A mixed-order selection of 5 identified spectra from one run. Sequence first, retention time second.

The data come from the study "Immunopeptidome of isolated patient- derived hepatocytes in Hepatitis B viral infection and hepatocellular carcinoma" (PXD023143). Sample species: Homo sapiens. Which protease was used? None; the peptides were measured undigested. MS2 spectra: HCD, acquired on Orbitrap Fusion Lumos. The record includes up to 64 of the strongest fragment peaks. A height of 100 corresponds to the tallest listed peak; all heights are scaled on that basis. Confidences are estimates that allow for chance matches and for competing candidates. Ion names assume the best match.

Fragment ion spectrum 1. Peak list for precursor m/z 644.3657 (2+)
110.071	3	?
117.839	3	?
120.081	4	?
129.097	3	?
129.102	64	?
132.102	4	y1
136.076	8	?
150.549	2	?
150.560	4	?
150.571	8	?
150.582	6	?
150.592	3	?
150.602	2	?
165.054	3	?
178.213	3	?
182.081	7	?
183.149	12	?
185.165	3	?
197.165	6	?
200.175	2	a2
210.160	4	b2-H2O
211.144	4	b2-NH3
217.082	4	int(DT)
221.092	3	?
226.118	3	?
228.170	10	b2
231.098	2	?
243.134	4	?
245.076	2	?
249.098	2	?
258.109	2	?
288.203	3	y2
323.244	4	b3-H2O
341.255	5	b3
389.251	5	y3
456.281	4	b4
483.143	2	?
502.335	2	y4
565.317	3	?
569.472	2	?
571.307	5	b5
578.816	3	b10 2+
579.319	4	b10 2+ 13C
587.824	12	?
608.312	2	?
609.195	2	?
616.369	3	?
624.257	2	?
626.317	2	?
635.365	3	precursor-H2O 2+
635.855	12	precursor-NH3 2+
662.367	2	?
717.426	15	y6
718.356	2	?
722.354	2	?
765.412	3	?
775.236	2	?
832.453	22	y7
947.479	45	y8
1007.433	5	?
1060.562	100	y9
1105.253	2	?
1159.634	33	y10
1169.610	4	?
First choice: KVIDDTNITRL 99%
RT (min): 51.0

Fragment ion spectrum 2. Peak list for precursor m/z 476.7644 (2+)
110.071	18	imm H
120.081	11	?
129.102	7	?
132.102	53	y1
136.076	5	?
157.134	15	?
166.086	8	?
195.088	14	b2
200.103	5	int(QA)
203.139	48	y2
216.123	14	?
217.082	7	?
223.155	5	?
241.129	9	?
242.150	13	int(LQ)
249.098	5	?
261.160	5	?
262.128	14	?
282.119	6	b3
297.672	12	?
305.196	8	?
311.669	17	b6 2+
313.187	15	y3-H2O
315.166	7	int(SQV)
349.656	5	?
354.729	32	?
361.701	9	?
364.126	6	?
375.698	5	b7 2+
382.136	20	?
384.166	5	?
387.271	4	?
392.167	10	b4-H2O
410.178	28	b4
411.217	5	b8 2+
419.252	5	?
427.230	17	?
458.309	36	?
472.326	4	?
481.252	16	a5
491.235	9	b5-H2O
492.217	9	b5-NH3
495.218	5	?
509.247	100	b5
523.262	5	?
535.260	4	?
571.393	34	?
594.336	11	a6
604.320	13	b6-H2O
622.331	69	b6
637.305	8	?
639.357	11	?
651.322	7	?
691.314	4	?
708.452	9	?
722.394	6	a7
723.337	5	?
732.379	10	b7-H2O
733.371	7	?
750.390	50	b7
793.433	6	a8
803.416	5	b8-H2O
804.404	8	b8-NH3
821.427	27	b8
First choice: GHSQVLQAI 98%
RT (min): 50.4

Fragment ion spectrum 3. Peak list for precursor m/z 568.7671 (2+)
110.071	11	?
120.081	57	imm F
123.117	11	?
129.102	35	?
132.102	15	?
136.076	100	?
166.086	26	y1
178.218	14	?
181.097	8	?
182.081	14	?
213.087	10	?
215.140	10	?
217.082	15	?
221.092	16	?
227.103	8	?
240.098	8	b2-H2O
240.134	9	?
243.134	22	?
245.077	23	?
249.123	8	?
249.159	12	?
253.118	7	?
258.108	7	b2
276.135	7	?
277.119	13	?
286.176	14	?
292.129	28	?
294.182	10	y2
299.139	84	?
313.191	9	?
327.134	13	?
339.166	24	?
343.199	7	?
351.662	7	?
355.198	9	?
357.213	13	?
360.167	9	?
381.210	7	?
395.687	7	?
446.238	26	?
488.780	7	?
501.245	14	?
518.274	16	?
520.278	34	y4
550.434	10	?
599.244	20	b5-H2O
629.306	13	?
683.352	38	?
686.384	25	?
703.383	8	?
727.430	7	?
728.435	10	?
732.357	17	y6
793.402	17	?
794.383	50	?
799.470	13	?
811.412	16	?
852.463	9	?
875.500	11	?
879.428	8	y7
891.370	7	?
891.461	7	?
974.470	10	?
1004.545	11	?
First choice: QEFPDPEKF 98%
RT (min): 60.8

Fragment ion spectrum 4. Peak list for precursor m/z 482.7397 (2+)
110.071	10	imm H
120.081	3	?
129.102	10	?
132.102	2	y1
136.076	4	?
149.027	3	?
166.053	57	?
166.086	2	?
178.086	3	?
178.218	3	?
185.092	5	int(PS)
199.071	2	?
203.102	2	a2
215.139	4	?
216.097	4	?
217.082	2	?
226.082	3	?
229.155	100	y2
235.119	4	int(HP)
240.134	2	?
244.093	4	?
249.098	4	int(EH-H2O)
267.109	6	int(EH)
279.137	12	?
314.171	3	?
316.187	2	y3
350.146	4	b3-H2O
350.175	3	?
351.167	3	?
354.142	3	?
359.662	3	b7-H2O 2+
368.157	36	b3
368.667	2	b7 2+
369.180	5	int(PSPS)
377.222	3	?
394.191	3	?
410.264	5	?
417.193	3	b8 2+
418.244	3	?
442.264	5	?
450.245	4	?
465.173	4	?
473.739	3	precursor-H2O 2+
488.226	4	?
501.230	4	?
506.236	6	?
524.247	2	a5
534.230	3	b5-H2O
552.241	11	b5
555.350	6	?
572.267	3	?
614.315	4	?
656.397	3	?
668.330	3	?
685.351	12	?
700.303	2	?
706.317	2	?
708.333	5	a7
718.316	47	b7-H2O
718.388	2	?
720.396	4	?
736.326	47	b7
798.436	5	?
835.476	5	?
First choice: TEHPSPSPL 99%
Probable second peptide in the scan: NEKEIALM[+15.9949] (2+), giving y1 166.053, b2 244.093, y2 279.137, y3 350.175, b4 501.230, b5 614.315, b6 685.351, y6 720.396, b7 798.436
RT (min): 38.7

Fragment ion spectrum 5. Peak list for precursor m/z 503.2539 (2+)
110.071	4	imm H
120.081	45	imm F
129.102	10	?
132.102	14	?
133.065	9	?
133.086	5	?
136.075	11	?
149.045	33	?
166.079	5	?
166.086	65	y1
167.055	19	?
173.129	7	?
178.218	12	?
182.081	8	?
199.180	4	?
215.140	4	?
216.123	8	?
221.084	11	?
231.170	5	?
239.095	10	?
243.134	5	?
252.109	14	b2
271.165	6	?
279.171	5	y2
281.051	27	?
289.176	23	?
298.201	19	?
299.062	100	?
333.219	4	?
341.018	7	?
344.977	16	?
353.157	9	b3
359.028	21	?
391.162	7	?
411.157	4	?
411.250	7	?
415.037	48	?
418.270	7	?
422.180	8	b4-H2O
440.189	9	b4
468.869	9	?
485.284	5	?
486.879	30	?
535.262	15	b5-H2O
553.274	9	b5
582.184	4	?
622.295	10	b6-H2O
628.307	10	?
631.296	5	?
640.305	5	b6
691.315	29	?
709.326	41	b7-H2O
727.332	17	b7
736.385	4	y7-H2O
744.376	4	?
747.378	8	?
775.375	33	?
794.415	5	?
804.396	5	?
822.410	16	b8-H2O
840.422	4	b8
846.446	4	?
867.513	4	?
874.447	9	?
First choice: NHTSISSLF 99%
RT (min): 66.6